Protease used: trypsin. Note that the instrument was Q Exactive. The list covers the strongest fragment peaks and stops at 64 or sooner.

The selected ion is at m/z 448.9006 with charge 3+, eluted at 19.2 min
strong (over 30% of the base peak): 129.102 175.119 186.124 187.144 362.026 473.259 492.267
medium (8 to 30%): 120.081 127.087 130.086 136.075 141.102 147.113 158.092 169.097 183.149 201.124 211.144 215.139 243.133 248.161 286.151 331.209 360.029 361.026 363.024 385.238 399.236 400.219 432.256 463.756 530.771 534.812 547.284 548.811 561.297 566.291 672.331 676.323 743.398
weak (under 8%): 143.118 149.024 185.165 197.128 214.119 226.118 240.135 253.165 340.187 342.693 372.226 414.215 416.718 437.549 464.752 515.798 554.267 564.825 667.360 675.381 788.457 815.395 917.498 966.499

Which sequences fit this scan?
  NVADLRDETGVR (confidence 0.99)

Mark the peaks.
473.26 y8++, 186.12 a2, 175.12 y1, 432.26 y4, 566.29 y10++, 676.32 y6, 158.09 y1-NH3, 530.77 y9++, 561.30 y5, 331.21 y3, 214.12 b2, 416.72 y7++, 815.40 y7-NH3

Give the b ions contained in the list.
b2.

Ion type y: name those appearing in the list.
y1, y3, y4, y5, y6, y7, y8, y9 and y10.